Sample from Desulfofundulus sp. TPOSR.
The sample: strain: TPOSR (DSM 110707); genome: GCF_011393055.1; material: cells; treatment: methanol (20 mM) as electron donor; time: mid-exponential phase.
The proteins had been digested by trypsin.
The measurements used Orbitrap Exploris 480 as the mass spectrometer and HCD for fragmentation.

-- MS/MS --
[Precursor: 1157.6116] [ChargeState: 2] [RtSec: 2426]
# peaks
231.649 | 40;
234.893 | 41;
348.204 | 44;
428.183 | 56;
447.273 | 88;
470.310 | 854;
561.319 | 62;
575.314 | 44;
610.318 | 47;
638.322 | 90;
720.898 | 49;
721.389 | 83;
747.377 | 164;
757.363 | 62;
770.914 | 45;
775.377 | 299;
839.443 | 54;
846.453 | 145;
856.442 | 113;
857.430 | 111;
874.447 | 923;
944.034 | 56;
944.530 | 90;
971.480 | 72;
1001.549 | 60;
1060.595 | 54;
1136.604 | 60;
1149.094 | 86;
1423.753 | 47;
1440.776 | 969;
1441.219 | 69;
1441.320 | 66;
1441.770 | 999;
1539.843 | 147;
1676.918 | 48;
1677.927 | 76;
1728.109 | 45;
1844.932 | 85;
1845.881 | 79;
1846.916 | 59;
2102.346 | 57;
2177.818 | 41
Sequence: SPENPLHVPPWTGFIGDPVVR (fairly high)
Modified residues: none
Chemical formula: C108H160N28O29
Calculated mass: 2313.1906 Da
Neutral mass: 2313.209 Da
Termini: one end was not made by the enzyme
Stretches of unproven order: S1-N4, P5-L6, P10-W11, T12-D17, P18-R21
Fragment annotation: y4+ 470.310, y10+ 1060.595, y13+ 1440.776, y13++ 720.898, y14+ 1539.843, y15+ 1676.918, y17++ 944.034, b4+ 428.183, b6+ 638.322, b7+ 775.377, b8+ 874.447, b9+ 971.480, b17+ 1844.932, y13-NH3+ 1423.753, b7-H2O+ 757.363, b8-H2O+ 856.442, b8-NH3+ 857.430, a8+ 846.453, parent-NH3++ 1149.094, y17++ isotope 944.530, y13+ isotope 1441.770, y15+ isotope 1677.927